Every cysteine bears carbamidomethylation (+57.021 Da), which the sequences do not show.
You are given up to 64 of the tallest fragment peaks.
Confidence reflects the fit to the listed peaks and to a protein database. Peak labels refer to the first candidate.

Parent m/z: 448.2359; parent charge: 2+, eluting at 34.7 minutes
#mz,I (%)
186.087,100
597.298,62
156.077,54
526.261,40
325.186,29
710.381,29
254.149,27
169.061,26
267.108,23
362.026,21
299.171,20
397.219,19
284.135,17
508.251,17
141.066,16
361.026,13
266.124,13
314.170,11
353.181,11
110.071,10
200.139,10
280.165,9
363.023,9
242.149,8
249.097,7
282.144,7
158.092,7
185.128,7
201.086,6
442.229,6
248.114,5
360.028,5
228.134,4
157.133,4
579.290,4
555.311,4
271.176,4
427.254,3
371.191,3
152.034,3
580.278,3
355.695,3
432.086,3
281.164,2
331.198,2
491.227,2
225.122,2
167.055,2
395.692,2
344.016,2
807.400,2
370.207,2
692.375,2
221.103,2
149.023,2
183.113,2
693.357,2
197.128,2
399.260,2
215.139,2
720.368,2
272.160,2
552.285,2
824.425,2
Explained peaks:
mz,ion
156.077,y1 +H
284.135,y2 +Q
397.219,y3 +I
526.261,y4 +E
597.298,y5 +A
710.381,y6 +L
355.695,y6++
824.425,y7 +N
186.087,b2 +AN
299.171,b3 +L
370.207,b4 +A
266.124,y2-H2O
267.108,y2-NH3
508.251,y4-H2O
579.290,y5-H2O
692.375,y6-H2O
693.357,y6-NH3
807.400,y7-NH3
169.061,b2-NH3
281.164,b3-H2O
282.144,b3-NH3
353.181,b4-NH3
158.092,a2
271.176,a3
157.133,internal LA-CO
185.128,internal LA
200.139,internal NL-CO
201.086,internal AE
228.134,internal NL
242.149,internal IQ
314.170,internal LAE
371.191,internal EIQ
427.254,internal LAEI
442.229,internal AEIQ
110.071,imm(H)
Best match: ANLAEIQH (0.99)
Mods: none
Chemical formula: C38H62N12O13
Intensity explained: 75%
Observed mass: 894.457 Da

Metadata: Biological source: Homo sapiens. Fragmented using HCD.